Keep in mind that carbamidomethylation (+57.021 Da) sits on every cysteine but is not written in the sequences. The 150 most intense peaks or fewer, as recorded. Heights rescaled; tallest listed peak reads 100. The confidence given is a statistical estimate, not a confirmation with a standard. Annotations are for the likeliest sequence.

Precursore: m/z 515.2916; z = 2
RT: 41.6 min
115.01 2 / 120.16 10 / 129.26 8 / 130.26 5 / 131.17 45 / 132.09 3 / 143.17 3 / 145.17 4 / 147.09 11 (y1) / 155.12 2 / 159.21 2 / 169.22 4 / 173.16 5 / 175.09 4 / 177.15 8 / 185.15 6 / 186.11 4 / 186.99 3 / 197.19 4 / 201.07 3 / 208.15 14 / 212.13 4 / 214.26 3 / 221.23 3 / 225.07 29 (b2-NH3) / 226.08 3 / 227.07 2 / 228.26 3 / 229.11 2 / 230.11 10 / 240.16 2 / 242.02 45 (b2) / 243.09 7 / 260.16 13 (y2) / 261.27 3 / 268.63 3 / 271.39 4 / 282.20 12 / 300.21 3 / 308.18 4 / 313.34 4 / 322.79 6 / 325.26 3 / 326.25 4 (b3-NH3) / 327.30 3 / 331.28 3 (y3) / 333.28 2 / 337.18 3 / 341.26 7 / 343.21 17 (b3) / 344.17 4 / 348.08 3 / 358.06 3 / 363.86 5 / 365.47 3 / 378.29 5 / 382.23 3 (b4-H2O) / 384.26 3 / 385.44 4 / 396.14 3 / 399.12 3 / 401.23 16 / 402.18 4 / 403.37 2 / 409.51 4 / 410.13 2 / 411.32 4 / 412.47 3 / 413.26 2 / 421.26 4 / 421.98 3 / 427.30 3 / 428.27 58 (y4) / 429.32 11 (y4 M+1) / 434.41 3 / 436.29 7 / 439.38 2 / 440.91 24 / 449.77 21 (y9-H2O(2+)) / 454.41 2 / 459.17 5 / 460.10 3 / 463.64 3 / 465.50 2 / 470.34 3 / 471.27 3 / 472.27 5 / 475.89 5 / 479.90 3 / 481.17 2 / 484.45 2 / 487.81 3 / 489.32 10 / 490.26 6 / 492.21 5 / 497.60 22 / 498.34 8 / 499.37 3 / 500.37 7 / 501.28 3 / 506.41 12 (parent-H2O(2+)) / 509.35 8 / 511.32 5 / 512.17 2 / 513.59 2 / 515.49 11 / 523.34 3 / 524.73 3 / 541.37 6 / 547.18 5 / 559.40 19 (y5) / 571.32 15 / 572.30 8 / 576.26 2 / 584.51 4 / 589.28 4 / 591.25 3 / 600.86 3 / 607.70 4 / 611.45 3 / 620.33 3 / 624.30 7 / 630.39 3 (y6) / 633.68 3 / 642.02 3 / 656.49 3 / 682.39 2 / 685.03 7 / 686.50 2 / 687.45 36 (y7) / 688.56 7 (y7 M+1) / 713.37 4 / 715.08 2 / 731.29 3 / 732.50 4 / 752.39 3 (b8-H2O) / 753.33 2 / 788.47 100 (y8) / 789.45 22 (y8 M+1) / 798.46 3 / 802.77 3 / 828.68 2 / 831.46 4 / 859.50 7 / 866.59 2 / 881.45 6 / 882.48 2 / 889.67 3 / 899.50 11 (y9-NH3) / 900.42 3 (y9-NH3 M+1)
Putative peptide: LQTGAMPALK
Certainty: 99%
Modified residues: none
Chemical formula: C45H80N12O13S
Calculated monoisotopic mass: 1028.5689 Da
Error: -0.2 ppm
Backbone bonds with an ion: 8 of 9
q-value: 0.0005

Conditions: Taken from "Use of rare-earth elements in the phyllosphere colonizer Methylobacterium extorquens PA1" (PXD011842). Source organism: Methylorubrum extorquens PA1. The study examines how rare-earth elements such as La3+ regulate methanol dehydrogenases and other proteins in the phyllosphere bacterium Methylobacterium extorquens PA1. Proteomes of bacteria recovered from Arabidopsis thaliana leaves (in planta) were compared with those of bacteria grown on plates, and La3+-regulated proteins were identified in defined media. Protein cleavage by trypsin. The fragmentation method was HCD, and the measurements were made on Orbitrap Fusion. Low-resolution MS/MS; allow 0.5 m/z on fragment masses.